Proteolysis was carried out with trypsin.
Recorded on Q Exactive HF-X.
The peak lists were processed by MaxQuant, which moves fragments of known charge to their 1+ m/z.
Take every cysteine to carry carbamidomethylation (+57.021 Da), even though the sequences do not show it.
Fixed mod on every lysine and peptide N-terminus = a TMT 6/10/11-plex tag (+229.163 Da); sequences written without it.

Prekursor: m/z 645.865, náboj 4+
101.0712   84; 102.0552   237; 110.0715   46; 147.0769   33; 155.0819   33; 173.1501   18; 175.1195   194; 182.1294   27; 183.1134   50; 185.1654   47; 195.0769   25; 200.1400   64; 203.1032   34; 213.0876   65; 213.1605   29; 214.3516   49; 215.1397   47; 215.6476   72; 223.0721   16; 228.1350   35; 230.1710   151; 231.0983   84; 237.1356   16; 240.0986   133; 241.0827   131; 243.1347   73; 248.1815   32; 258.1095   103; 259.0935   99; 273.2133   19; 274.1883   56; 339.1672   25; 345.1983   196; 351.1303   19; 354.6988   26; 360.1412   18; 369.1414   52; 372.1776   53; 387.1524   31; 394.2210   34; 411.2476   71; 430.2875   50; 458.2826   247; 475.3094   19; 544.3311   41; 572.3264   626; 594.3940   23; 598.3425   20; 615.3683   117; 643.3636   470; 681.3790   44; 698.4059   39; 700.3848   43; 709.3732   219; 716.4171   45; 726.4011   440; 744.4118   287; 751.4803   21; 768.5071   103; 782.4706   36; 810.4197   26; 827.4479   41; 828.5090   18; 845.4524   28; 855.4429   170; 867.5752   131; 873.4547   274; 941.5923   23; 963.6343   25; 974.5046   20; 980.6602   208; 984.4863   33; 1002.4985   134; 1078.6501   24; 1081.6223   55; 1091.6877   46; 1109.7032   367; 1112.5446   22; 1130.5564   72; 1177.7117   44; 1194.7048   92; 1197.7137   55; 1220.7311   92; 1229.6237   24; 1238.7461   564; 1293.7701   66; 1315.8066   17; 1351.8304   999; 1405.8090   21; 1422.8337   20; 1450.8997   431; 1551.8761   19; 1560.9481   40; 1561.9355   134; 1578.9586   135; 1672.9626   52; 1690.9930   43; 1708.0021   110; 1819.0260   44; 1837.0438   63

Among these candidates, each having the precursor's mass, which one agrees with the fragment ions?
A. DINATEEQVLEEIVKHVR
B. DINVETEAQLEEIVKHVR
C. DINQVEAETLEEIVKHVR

A.

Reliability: confident
Ion assignments:
m/z 175.12: y1 +R
m/z 274.19: y2 +V
m/z 411.25: y3 +H
m/z 768.51: y4 +K
m/z 867.58: y5 +V
m/z 980.66: y6 +I
m/z 1109.70: y7 +E
m/z 1238.75: y8 +E
m/z 1351.83: y9 +L
m/z 1450.90: y10 +V
m/z 1578.96: y11 +Q
m/z 1708.00: y12 +E
m/z 1837.04: y13 +E
m/z 345.20: b1 +D
m/z 458.28: b2 +I
m/z 572.33: b3 +N
m/z 643.36: b4 +A
m/z 744.41: b5 +T
m/z 873.45: b6 +E
m/z 1002.50: b7 +E
m/z 1130.56: b8 +Q
m/z 1229.62: b9 +V
m/z 394.22: y3-17
m/z 751.48: y4-17
m/z 963.63: y6-17
m/z 1091.69: y7-18
m/z 1220.73: y8-18
m/z 1560.95: y11-18
m/z 1561.94: y11-17
m/z 1819.03: y13-18
m/z 726.40: b5-18
m/z 855.44: b6-18
m/z 984.49: b7-18
m/z 1112.54: b8-18
m/z 430.29: a2
m/z 544.33: a3
m/z 615.37: a4
m/z 716.42: a5
m/z 974.50: a7
m/z 185.17: internal VL-28
m/z 200.14: internal IN-28
m/z 203.10: internal TE-28
m/z 213.09: internal TE-18
m/z 213.16: internal VL
m/z 215.14: internal LE-28
m/z 228.14: internal IN
m/z 231.10: internal TE
m/z 237.14: internal HV
m/z 240.10: internal EQ-18
m/z 241.08: internal EE-18
m/z 243.13: internal LE
m/z 258.11: internal EQ
m/z 259.09: internal EE
m/z 360.14: internal TEE
m/z 369.14: internal EEQ-18
m/z 372.18: internal LEE
m/z 387.15: internal EEQ
m/z 594.39: internal VKH
m/z 101.07: imm. Q
m/z 102.06: imm. E
m/z 110.07: imm. H
m/z 230.17: intact tag